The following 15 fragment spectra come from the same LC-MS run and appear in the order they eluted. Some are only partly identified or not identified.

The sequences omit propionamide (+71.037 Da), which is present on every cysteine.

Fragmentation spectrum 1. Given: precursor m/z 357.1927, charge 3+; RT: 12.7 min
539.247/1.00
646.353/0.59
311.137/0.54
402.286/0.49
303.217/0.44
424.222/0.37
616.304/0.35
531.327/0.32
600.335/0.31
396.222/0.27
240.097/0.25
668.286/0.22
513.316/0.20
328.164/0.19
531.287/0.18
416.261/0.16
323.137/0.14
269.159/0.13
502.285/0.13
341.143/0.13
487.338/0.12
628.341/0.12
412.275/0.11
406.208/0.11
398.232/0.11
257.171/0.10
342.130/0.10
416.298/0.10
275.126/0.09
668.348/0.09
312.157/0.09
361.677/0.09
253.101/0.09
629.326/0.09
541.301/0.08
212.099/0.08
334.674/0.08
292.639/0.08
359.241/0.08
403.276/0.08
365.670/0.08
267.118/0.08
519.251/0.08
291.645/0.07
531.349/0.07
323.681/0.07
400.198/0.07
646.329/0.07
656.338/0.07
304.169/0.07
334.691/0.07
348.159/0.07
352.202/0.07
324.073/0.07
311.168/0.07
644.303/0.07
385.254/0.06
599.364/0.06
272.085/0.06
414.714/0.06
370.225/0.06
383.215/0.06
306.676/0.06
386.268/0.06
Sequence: QE[-18.0106]AIDEVKR - very likely, 85%
Marked peaks: 240.097 [b2], 303.217 [y2], 311.137 [b3], 323.681 [y5(2+)], 385.254 [y3-NH3], 402.286 [y3], 406.208 [b4-H2O], 424.222 [b4], 513.316 [y4-H2O], 531.327 [y4], 539.247 [b5], 628.341 [y5-H2O], 629.326 [y5-NH3], 646.353 [y5], 668.286 [b6]

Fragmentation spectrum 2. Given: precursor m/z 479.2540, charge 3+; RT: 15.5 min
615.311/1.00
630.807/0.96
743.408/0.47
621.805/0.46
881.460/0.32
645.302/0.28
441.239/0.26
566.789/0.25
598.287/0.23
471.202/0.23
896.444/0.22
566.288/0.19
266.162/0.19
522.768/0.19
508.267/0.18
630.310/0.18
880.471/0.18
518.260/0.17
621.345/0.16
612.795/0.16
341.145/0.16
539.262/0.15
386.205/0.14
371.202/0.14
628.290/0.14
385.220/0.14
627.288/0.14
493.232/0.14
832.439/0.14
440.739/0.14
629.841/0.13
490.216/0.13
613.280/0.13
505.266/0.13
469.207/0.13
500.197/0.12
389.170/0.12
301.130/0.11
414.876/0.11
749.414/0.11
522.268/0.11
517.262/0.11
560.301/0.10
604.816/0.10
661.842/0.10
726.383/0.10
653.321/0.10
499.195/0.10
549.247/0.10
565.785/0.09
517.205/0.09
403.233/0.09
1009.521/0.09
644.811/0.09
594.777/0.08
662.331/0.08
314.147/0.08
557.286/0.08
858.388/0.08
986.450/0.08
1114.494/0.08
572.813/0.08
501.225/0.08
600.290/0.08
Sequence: INAQIM[+15.9949]QLHHSK - very likely, 90%
Marked peaks: 371.202 [y3], 505.266 [y8(2+)], 508.267 [y4], 560.301 [y9-H2O(2+)], 572.813 [y10-CH4SO(2+)], 604.816 [y10(2+)], 621.345 [y5], 629.841 [y11-CH4SO(2+)], 653.321 [y11-NH3(2+)], 661.842 [y11(2+)], 749.414 [y6], 832.439 [y7-CH4SO], 896.444 [y7], 1009.521 [y8]

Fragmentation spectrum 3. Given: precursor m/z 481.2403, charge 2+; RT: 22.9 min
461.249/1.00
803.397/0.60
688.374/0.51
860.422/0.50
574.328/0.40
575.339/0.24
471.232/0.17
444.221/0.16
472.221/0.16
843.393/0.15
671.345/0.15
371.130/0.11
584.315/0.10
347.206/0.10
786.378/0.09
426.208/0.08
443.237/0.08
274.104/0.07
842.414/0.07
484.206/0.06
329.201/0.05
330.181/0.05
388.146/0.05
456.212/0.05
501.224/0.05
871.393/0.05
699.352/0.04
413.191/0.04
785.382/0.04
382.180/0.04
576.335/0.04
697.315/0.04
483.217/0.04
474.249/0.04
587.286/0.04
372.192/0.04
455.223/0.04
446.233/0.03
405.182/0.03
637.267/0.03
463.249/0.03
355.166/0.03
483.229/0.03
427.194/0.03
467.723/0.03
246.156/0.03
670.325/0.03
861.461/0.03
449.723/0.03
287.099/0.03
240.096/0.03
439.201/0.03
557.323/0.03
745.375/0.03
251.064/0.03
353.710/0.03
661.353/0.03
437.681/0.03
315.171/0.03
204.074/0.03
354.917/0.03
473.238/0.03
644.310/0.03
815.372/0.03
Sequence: TGDNINTAR - near certain, 99%
Marked peaks: 246.156 [y2], 274.104 [b3], 287.099 [internal GDN], 330.181 [y3-NH3], 347.206 [y3], 388.146 [b4], 443.237 [y4-H2O], 444.221 [y4-NH3], 461.249 [y4], 473.238 [a5], 483.217 [b5-H2O], 484.206 [b5-NH3], 501.224 [b5], 574.328 [y5], 671.345 [y6-NH3], 688.374 [y6], 785.382 [y7-H2O], 786.378 [y7-NH3], 803.397 [y7], 842.414 [y8-H2O], 843.393 [y8-NH3], 860.422 [y8]

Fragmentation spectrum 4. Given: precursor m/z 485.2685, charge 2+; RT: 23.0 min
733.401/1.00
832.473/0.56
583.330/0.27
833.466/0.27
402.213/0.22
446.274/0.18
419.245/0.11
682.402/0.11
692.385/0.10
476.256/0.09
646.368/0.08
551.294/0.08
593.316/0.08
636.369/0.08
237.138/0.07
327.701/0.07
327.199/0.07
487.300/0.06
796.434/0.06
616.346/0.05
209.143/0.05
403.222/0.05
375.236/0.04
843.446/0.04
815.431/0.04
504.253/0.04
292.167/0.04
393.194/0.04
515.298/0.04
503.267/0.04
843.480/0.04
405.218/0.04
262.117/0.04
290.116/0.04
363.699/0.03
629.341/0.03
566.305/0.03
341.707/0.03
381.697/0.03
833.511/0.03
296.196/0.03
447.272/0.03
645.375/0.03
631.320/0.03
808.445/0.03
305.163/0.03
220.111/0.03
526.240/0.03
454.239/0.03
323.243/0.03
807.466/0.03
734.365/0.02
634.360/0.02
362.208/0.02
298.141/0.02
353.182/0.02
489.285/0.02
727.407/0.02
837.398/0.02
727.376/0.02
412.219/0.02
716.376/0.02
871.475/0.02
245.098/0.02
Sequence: HVSNIPFR - very likely, 95%
Marked peaks: 209.143 [a2], 237.138 [b2], 305.163 [y2-NH3], 402.213 [y3-NH3], 412.219 [internal SNIP], 419.245 [y3], 476.256 [precursor-H2O(2+)], 515.298 [y4-NH3], 551.294 [b5], 629.341 [y5-NH3], 631.320 [b6-NH3], 646.368 [y5], 716.376 [y6-NH3], 733.401 [y6], 815.431 [y7-NH3], 832.473 [y7]

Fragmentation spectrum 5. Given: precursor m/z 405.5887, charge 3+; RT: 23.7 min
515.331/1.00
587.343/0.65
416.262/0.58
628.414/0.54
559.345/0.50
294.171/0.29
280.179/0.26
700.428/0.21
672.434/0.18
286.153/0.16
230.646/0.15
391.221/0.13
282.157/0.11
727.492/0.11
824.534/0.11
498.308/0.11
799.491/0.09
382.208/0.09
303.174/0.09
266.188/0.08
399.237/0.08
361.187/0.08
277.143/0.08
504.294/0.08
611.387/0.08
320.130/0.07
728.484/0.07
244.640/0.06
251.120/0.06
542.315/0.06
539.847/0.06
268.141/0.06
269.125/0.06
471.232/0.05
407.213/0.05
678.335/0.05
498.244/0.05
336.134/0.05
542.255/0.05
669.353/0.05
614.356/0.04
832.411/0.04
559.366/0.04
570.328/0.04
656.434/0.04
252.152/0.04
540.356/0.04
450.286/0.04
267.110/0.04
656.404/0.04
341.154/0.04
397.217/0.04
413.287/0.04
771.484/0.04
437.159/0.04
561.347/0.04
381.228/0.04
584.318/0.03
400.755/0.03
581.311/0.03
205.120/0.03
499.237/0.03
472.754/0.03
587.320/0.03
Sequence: HRPPVIVLQR - near certain, 99%
Marked peaks: 244.640 [b4(2+)], 277.143 [b2-NH3], 286.153 [y2-NH3], 294.171 [b2], 303.174 [y2], 391.221 [b3], 399.237 [y3-NH3], 416.262 [y3], 450.286 [internal RPPV], 498.308 [y4-NH3], 515.331 [y4], 559.345 [a5], 587.343 [b5], 611.387 [y5-NH3], 628.414 [y5], 672.434 [a6], 700.428 [b6], 799.491 [b7], 824.534 [y7]

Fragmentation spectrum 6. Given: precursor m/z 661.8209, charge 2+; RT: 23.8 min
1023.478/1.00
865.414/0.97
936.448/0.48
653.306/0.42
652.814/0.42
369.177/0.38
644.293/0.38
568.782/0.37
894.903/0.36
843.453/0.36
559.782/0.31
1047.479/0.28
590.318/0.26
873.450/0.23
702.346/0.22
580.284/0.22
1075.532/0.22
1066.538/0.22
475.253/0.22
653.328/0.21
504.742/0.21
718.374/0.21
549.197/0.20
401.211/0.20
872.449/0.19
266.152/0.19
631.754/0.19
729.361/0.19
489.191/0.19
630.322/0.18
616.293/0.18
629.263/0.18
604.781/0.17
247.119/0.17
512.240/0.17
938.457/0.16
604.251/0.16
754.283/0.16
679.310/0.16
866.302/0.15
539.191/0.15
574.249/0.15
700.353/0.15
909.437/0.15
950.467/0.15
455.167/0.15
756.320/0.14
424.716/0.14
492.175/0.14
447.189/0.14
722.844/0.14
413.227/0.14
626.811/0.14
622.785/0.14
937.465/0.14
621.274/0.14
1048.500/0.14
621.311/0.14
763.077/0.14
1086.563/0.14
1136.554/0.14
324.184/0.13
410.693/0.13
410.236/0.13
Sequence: ADISAM[+15.9949]QDTINK - near certain, 99%
Marked peaks: 369.177 [b4-H2O], 492.175 [internal M[+15.9949]QDT], 512.240 [y9(2+)], 559.782 [y10-H2O(2+)], 568.782 [y10(2+)], 590.318 [y5], 652.814 [precursor-H2O(2+)], 653.306 [precursor-NH3(2+)], 700.353 [y6-H2O], 718.374 [y6], 865.414 [y7], 872.449 [y8-CH4SO], 936.448 [y8], 1023.478 [y9], 1136.554 [y10]

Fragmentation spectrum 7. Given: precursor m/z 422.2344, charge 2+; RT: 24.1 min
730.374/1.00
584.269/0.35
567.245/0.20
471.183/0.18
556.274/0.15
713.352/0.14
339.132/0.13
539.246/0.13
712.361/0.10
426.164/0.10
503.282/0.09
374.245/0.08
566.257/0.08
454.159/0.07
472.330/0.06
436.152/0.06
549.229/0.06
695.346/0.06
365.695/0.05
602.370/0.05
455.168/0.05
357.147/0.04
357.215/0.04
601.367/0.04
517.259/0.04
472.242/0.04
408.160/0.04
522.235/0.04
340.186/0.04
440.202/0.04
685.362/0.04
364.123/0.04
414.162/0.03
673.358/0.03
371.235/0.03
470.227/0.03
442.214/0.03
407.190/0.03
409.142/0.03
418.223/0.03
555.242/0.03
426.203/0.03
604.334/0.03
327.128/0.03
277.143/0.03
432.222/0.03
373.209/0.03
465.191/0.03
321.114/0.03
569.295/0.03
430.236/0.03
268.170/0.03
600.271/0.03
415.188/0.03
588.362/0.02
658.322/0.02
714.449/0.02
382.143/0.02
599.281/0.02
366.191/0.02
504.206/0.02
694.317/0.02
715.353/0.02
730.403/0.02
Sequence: IGS[-18.0106]TENLK - likely, 75%; or IGST[-18.0106]ENLK - long shot, 10%
Same sequence; the site is what is uncertain.
Marked peaks (best match): 357.215 [y3-NH3], 365.695 [y7(2+)], 374.245 [y3], 414.162 [internal S[-18.0106]TEN], 470.227 [b5], 503.282 [y4], 556.274 [a6], 566.257 [b6-H2O], 567.245 [b6-NH3], 584.269 [b6], 604.334 [y5], 673.358 [y6], 712.361 [y7-H2O], 713.352 [y7-NH3], 730.374 [y7]

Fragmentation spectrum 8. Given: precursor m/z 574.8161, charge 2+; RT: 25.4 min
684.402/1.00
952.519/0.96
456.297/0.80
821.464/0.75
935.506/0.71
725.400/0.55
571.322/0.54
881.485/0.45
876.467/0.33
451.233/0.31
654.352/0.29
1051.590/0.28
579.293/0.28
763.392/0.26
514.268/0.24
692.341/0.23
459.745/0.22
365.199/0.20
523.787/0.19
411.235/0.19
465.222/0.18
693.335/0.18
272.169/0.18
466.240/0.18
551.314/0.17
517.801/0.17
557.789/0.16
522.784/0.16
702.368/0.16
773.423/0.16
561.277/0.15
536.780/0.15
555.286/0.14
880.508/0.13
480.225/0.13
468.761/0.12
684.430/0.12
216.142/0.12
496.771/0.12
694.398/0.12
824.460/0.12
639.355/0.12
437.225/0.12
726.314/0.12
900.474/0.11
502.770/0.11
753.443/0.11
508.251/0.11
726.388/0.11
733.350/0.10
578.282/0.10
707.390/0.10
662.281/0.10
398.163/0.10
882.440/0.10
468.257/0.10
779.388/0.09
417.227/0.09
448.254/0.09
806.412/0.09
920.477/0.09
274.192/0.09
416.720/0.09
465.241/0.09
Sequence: NVNHLDIAPR - near certain, 99%
Marked peaks: 272.169 [y2], 411.235 [y7(2+)], 437.225 [a4], 456.297 [y4], 459.745 [y8-NH3(2+)], 465.222 [b4], 468.257 [y8(2+)], 561.277 [b5-NH3], 571.322 [y5], 684.402 [y6], 693.335 [b6], 806.412 [b7], 821.464 [y7], 935.506 [y8]

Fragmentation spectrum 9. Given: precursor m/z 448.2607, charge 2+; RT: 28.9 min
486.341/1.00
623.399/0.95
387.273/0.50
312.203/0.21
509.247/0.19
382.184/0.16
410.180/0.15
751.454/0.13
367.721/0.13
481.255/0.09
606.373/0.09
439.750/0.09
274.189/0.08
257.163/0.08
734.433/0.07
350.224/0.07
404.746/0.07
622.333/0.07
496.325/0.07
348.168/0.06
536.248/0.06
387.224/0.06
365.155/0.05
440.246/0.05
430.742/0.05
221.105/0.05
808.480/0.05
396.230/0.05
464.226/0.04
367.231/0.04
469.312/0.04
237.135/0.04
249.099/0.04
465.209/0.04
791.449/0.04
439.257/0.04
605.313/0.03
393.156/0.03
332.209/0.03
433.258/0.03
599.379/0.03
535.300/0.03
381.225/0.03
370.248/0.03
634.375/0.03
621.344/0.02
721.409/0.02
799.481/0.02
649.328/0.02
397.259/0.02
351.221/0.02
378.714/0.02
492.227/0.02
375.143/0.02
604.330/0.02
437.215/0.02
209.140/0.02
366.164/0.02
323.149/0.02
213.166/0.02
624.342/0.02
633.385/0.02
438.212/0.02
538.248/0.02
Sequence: SGQHVIVR - near certain, 99%
Marked peaks: 209.140 [internal HV-CO], 237.135 [internal HV], 257.163 [y2-NH3], 274.189 [y2], 312.203 [y5(2+)], 323.149 [internal GQH], 367.721 [y6-NH3(2+)], 370.248 [y3-NH3], 382.184 [a4], 387.273 [y3], 393.156 [b4-NH3], 396.230 [y7-NH3(2+)], 404.746 [y7(2+)], 410.180 [b4], 439.257 [precursor-H2O(2+)], 439.750 [precursor-NH3(2+)], 469.312 [y4-NH3], 481.255 [a5], 486.341 [y4], 492.227 [b5-NH3], 509.247 [b5], 605.313 [b6-NH3], 606.373 [y5-NH3], 622.333 [b6], 623.399 [y5], 721.409 [b7], 734.433 [y6-NH3], 751.454 [y6], 791.449 [y7-NH3], 808.480 [y7]

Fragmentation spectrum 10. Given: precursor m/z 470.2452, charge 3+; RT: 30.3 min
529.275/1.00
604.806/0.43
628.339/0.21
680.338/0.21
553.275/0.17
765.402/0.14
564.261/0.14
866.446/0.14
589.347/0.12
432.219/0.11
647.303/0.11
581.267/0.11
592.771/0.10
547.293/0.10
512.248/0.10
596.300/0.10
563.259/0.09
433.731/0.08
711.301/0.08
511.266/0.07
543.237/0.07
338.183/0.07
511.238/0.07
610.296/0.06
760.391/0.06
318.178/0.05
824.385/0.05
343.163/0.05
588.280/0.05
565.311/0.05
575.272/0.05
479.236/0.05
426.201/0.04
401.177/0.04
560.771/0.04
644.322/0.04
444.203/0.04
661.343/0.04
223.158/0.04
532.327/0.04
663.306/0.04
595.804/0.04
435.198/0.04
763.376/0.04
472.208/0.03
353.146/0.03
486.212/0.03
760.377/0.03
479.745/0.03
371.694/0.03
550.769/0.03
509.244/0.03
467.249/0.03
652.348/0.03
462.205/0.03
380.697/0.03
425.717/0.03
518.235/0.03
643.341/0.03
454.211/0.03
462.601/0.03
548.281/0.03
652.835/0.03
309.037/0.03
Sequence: SLDNITHVPGGGNK - near certain, 99%
Marked peaks: 318.178 [y3], 338.183 [internal THV], 343.163 [internal LDN], 432.219 [y5], 433.731 [y9(2+)], 509.244 [b10-NH3(2+)], 512.248 [y6-NH3], 529.275 [y6], 547.293 [y11(2+)], 595.804 [y12-H2O(2+)], 596.300 [y12-NH3(2+)], 604.806 [y12(2+)], 628.339 [y7], 644.322 [b6], 652.348 [y13-H2O(2+)], 652.835 [y13-NH3(2+)], 661.343 [y13(2+)], 763.376 [b7-H2O], 765.402 [y8], 866.446 [y9]

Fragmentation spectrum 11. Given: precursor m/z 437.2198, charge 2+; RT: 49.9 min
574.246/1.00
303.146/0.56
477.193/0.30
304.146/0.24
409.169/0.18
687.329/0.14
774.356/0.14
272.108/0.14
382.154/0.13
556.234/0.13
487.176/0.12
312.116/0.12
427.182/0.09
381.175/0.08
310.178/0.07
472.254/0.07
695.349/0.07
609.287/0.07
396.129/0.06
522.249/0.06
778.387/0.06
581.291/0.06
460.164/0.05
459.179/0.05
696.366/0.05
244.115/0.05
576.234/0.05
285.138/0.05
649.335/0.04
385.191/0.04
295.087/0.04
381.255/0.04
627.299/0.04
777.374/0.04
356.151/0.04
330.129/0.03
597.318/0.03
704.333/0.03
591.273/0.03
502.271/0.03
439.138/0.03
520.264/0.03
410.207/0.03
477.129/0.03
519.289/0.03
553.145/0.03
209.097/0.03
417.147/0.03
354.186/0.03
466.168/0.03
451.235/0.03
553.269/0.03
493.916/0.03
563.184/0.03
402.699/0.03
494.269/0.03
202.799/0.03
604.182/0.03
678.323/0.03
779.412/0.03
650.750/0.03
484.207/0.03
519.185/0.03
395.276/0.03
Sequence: VSLPCHF - near certain, 99%
Marked peaks: 272.108 [internal PC], 285.138 [y2-H2O], 303.146 [y2], 312.116 [internal CH], 385.191 [internal LPC], 409.169 [internal PCH], 459.179 [y3-H2O], 477.193 [y3], 522.249 [internal LPCH], 556.234 [y4-H2O], 574.246 [y4], 687.329 [y5], 774.356 [y6]

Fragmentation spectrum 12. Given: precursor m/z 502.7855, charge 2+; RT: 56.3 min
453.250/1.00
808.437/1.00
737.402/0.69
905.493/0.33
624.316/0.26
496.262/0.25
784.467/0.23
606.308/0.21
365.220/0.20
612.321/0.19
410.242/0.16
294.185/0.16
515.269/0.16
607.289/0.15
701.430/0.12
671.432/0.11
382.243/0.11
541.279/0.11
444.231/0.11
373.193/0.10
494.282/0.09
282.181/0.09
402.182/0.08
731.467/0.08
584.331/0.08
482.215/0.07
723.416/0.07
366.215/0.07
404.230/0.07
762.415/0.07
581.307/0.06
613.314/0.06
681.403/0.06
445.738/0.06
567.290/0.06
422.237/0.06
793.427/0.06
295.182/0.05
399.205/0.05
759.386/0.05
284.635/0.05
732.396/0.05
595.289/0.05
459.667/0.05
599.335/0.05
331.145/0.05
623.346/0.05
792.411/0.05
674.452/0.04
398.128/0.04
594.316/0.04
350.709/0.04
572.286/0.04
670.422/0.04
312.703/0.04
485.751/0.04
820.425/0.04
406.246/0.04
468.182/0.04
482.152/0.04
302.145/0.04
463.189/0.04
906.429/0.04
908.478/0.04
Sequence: VPALQMAFK - near certain, 99%
Marked peaks: 282.181 [internal PAL], 294.185 [y2], 331.145 [internal QMA], 365.220 [y3], 373.193 [internal LQM], 410.242 [internal PALQ], 444.231 [internal ALQM], 453.250 [y8(2+)], 496.262 [y4], 541.279 [internal PALQM], 607.289 [y5-NH3], 612.321 [internal PALQMA], 624.316 [y5], 737.402 [y6], 808.437 [y7], 905.493 [y8]

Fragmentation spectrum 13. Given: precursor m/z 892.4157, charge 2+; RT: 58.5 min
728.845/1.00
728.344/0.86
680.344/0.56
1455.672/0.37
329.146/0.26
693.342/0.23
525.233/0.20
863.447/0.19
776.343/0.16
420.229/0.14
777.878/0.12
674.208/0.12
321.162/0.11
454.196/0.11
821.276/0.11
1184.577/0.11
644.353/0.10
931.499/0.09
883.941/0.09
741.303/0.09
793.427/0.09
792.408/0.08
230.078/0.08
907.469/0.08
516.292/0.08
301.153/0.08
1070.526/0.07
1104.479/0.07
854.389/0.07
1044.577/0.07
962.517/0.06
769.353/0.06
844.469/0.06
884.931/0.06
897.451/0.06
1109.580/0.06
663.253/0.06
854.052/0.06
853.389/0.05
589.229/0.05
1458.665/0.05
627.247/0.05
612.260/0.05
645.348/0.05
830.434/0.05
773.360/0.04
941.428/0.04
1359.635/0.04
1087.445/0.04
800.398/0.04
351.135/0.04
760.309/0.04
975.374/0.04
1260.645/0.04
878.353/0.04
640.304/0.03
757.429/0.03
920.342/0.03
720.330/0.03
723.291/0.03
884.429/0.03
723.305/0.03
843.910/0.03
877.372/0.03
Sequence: NDVPCNYNLPYVCK - near certain, 99%
Marked peaks: 230.078 [b2], 301.153 [a3], 321.162 [y2], 329.146 [b3], 420.229 [y3], 663.253 [internal PCNYN], 680.344 [y5], 728.344 [y11(2+)], 728.845 [y11(2+) isotope], 769.353 [y12-NH3(2+)], 776.343 [internal PCNYNL], 777.878 [y12(2+)], 793.427 [y6], 907.469 [y7], 1070.526 [y8], 1087.445 [b9-NH3], 1104.479 [b9], 1184.577 [y9], 1455.672 [y11]

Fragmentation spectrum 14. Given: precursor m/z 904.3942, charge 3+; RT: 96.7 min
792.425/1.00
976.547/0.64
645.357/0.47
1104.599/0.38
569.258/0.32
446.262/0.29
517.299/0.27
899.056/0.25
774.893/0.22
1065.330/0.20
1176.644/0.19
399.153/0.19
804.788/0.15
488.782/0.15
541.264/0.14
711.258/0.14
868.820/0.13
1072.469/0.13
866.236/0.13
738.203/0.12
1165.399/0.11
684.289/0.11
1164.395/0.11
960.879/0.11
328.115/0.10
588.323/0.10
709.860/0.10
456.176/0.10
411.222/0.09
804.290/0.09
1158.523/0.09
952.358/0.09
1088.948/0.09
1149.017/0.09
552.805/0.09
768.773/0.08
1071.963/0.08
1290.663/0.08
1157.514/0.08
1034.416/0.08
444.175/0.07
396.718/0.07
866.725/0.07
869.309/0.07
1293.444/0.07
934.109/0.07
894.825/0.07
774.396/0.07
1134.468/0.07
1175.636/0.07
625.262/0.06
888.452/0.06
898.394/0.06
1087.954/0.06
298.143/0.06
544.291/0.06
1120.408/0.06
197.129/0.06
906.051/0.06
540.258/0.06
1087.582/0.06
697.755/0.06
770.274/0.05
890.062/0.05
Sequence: DPDAGIDEAQVEQDAQALFQAGELK, carrying an iron(III) ion in place of three protons (+52.911 Da) at an undetermined site - very likely, 90%
Marked peaks: 328.115 [b3], 396.718 [y7(2+)], 399.153 [b4], 444.175 [internal EQDA], 446.262 [y4], 456.176 [b5], 488.782 [y9(2+)], 517.299 [y5], 541.264 [a6], 544.291 [y10-NH3(2+)], 552.805 [y10(2+)], 569.258 [b6], 588.323 [y11(2+)], 645.357 [y6], 684.289 [b7], 709.860 [y13(2+)], 774.396 [y14(2+)], 792.425 [y7], 866.236 [b8], 898.394 [precursor-H2O(3+)], 976.547 [y9], 1065.330 [b10], 1071.963 [y19(2+)], 1072.469 [y19(2+) isotope], 1087.582 [y10-NH3], 1104.599 [y10], 1164.395 [b11], 1165.399 [b11 isotope], 1175.636 [y11], 1290.663 [y12], 1293.444 [b12]

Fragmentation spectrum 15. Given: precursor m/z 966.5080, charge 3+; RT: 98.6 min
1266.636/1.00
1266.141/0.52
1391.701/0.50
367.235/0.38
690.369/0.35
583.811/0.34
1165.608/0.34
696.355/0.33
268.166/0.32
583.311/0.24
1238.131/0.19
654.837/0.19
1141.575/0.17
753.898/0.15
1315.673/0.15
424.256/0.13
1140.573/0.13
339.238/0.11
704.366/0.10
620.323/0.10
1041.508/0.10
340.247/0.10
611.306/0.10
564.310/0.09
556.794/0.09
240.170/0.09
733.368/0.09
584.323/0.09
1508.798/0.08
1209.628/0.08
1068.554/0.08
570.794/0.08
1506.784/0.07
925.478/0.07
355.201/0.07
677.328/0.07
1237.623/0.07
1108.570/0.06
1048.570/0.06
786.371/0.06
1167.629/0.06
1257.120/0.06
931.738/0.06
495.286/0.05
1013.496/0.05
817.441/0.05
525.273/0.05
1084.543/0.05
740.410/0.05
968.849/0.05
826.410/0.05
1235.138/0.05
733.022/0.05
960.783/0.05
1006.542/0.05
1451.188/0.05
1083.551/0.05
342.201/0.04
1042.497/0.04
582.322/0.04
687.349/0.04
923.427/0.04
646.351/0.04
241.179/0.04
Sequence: unidentified

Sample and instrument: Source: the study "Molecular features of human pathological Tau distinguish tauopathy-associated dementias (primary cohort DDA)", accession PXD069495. The analysed material came from Homo sapiens. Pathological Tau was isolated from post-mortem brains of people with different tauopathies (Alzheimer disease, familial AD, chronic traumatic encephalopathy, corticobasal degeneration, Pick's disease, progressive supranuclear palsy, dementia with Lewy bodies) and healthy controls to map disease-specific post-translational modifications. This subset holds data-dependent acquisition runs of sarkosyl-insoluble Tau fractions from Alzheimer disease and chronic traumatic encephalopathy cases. The sample: material: cerebral cortex; clinical group: chronic traumatic encephalopathy; extract: sarkosyl-insoluble fraction. Proteolysis: trypsin. Acquired on timsTOF Pro.